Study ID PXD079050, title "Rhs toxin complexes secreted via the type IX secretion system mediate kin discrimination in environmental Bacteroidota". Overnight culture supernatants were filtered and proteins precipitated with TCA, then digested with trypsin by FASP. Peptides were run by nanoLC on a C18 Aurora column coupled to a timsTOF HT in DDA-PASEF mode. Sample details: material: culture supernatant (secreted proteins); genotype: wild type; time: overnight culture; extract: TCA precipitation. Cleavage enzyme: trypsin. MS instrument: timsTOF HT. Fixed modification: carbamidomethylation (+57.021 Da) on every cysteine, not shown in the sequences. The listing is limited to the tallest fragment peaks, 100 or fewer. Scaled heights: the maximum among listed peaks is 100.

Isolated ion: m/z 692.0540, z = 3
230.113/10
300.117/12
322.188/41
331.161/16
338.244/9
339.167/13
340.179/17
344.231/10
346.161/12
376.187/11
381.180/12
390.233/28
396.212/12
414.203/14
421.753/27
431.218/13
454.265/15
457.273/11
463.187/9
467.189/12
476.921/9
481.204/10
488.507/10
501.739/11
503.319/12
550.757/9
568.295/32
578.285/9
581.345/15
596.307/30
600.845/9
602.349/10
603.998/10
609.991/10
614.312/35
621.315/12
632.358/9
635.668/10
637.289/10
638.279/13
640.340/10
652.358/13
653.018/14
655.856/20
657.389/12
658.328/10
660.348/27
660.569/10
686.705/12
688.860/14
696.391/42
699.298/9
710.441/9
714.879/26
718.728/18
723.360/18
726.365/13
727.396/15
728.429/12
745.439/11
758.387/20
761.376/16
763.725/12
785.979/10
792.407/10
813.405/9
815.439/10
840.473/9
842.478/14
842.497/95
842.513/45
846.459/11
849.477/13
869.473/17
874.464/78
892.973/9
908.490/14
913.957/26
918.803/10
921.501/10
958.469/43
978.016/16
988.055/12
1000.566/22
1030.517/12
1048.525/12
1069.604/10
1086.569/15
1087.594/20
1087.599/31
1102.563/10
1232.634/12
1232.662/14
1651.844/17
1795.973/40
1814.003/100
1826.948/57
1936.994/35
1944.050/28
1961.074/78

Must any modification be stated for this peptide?
Yes; deamidation on N17.

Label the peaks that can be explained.
| m/z | ion |
|---|---|
| 390.233 | y3 +N[+0.9840]KK |
| 503.319 | y4 +I |
| 632.358 | y5 +E |
| 745.439 | y6 +L |
| 842.497 | y7 +P |
| 421.753 | y7++ |
| 457.273 | y8++ +A |
| 1000.566 | y9 +S |
| 1087.599 | y10 +S |
| 600.845 | y11++ +I |
| 657.389 | y12++ +L |
| 1814.003 | y17 |
| 1961.074 | y18 +F |
| 376.187 | b3 +IFD |
| 761.376 | b7 |
| 874.464 | b8 +L |
| 1232.662 | b12 |
| 728.429 | y6-NH3 |
| 1069.604 | y10-H2O |
| 1795.973 | y17-H2O |
| 1944.050 | y18-NH3 |
| 568.295 | PLEIN[+0.9840] internal |
| 696.391 | PLEIN[+0.9840]K internal |

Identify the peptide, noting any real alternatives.
IFDEAGKLISSAPLEIN[+0.9840]KK (highly likely)